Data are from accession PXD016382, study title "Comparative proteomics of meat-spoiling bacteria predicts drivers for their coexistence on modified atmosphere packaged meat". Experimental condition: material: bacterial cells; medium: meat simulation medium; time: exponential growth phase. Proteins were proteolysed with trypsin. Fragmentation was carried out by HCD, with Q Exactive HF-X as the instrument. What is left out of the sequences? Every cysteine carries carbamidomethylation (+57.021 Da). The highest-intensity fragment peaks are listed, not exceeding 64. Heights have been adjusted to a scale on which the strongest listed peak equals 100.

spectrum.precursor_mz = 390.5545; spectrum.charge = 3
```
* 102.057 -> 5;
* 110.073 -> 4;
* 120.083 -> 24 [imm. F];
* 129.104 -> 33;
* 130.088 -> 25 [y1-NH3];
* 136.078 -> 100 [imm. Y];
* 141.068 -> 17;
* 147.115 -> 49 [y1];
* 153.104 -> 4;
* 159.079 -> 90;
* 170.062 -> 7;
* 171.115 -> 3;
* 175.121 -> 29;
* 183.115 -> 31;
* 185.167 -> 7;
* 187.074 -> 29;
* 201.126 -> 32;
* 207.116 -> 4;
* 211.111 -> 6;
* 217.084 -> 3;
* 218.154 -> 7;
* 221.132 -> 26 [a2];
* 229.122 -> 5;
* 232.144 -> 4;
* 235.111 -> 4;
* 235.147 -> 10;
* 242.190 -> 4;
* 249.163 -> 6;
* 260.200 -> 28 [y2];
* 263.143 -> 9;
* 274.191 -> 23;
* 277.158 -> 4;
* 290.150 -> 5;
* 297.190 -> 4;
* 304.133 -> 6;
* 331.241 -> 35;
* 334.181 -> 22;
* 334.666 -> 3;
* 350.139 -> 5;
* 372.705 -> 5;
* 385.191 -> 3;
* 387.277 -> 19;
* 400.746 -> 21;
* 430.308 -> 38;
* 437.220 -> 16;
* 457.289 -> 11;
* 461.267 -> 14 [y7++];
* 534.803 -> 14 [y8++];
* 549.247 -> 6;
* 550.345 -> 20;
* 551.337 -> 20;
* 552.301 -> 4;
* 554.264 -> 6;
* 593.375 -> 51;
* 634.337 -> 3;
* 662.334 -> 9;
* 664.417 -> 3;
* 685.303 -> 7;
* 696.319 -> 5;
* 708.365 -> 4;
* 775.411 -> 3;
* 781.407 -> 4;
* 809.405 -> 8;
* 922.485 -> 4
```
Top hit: TFDRNYIIK (0.99)
Chemical formula: C54H84N14O15; Theoretical neutral mass: 1168.6241 Da; Share of listed intensity explained: 28%; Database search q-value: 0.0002